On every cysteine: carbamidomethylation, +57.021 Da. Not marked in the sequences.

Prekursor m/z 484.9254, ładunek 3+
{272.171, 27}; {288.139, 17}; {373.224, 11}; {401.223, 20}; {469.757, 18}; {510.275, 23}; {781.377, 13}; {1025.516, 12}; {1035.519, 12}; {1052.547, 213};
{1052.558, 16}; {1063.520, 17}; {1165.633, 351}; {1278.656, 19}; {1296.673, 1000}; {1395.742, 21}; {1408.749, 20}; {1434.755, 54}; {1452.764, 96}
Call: GVMINK(+86.04)DVTHPR
Reliability: high
Not ruled out: none found
Mods: hydroxyisobutyrylation on K6
Elemental formula: C62H105N19O19S
Theoretical neutral mass: 1451.7555 Da
Error: -0.8 ppm
Matched intensity: 93%
Backbone bonds with an ion: 8 of 11
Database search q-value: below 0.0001
Taxon: Mus musculus
Observed mass: 1451.754 Da
Residues whose order the peaks leave open: K6-V8, T9-H10
Matched peaks:
272.17 → y2
510.28 → y4
469.76 → y7 2+
1052.55 → y8
1165.63 → y9
1296.67 → y10
1395.74 → y11
288.14 → b3
401.22 → b4
1278.66 → b11
1035.52 → y8-NH3
373.22 → a4
1452.76 → parent

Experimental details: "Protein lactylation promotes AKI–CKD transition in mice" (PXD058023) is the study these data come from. The material is from Mus musculus. Experimental condition: material: kidney. For digestion, trypsin was used. Acquired on timsTOF Pro. Peaks come from MaxQuant's processed lists, in which most multiply charged fragments are given as 1+.